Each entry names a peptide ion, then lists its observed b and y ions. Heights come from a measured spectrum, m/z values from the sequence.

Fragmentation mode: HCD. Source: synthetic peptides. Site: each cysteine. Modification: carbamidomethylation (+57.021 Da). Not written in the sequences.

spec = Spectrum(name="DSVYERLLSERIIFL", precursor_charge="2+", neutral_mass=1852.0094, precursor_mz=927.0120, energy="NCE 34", peaks=[(132.102, 3, "y1"), (203.066, 8, "b2"), (279.170, 23, "y2"), (302.135, 10, "b3"), (465.198, 3, "b4"), (630.395, 24, "y10²⁺"), (661.440, 11, "y5"), (674.846, 25, "b11²⁺"), (731.388, 5, "b12²⁺"), (750.342, 7, "b6"), (776.448, 3, "y12²⁺"), (787.930, 8, "b13²⁺"), (790.482, 4, "y6"), (825.983, 3, "y13²⁺"), (861.465, 15, "b14²⁺"), (863.426, 4, "b7"), (869.499, 100, "y14²⁺"), (877.514, 14, "y7"), (976.510, 11, "b8"), (990.598, 17, "y8"), (1063.542, 3, "b9"), (1103.682, 18, "y9"), (1192.584, 12, "b10")])

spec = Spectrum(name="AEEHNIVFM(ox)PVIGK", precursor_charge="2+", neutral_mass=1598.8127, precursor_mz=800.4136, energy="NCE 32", peaks=[(147.113, 25, "y1"), (201.087, 14, "b2"), (204.134, 99, "y2"), (317.218, 87, "y3"), (416.287, 6, "y4"), (467.188, 50, "b4"), (470.730, 7, "b8²⁺"), (513.340, 100, "y5"), (544.247, 33, "b9²⁺"), (581.231, 90, "b5"), (592.774, 6, "b10²⁺"), (635.852, 27, "y11²⁺"), (660.375, 16, "y6"), (694.315, 97, "b6"), (698.850, 3, "b12²⁺"), (700.374, 6, "y12²⁺"), (793.384, 82, "b7"), (807.443, 28, "y7"), (906.512, 34, "y8"), (940.452, 66, "b8"), (1019.596, 21, "y9"), (1087.488, 98, "b9"), (1133.639, 26, "y10"), (1270.698, 4, "y11"), (1283.609, 18, "b11"), (1396.693, 7, "b12")])

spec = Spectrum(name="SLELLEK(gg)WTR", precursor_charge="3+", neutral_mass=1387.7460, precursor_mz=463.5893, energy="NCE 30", peaks=[(175.119, 32, "y1"), (201.123, 78, "b2"), (276.167, 48, "y2"), (330.166, 36, "b3"), (352.696, 7, "y4²⁺"), (417.217, 10, "y5²⁺"), (443.250, 14, "b4"), (462.246, 98, "y3"), (464.261, 21, "b7²⁺"), (473.759, 53, "y6²⁺"), (530.301, 11, "y7²⁺"), (557.301, 12, "b8²⁺"), (594.822, 14, "y8²⁺"), (704.384, 82, "y4"), (833.426, 100, "y5"), (946.510, 65, "y6")])